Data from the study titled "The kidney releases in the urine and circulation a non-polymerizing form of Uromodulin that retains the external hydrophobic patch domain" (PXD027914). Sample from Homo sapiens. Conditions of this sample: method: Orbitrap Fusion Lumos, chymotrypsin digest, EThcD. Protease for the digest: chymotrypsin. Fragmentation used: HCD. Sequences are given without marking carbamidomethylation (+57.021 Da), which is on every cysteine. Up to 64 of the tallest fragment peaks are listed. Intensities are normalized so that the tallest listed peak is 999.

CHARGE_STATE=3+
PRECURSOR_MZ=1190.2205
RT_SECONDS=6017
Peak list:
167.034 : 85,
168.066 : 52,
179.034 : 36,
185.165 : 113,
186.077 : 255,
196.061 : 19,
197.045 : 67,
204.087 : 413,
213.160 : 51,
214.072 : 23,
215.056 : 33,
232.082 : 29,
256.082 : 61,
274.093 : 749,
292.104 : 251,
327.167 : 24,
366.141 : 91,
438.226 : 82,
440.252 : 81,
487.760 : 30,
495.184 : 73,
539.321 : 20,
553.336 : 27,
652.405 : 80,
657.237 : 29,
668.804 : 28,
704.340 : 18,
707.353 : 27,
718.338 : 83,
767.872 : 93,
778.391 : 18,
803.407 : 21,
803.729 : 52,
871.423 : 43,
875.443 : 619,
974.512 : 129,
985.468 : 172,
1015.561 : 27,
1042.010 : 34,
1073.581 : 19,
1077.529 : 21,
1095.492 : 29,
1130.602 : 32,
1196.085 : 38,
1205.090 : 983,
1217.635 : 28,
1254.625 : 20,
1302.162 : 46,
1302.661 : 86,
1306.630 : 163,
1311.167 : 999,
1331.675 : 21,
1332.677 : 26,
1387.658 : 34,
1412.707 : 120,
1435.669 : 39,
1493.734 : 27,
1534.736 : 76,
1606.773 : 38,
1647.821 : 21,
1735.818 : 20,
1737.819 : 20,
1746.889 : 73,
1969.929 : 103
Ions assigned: 707.353 is y6, 778.391 is y7 +A, 875.443 is y8 +P, 438.226 is y8(2+), 974.512 is y9 +V, 487.760 is y9(2+), 1073.581 is y10 +V, 1130.602 is y11 +G, 1217.635 is y12 +S, 1331.675 is y13 +N, 1606.773 is y16 +GSM, 1735.818 is y17 +E, 1969.929 is y19 +PH, 985.468 is y19(2+), 1042.010 is y20(2+) +L, 1077.529 is y21(2+) +A, 1205.090 is y24(2+) +PGT, 803.729 is y24(3+), 1254.625 is y25(2+) +V, 213.160 is b2 +LV, 539.321 is b6, 652.405 is b7 +L, 1015.561 is b10 +PHE, 1647.821 is b17, 1746.889 is b18 +V, 1196.085 is y24-H2O(2+), 185.165 is a2, 168.066 is ox HexNAc-2H2O, 186.077 is ox HexNAc-H2O, 204.087 is ox HexNAc, 274.093 is ox NeuAc-H2O, 292.104 is ox NeuAc, 366.141 is ox HexHexNAc, 657.237 is ox HexHexNAcNeuAc, 1311.167 is Y0(2+), 1412.707 is Y1(2+), 327.167 is int(PGTA), 440.252 is int(PGTAL), 1332.677 is y13+i
Interpretation: LVPGTALPHEGSMNSGVVPACARSTL and O-linked sugar of composition HexNAc1Hex1NeuAc2 (+947.323 Da), position not fixed by the fragments [0.90]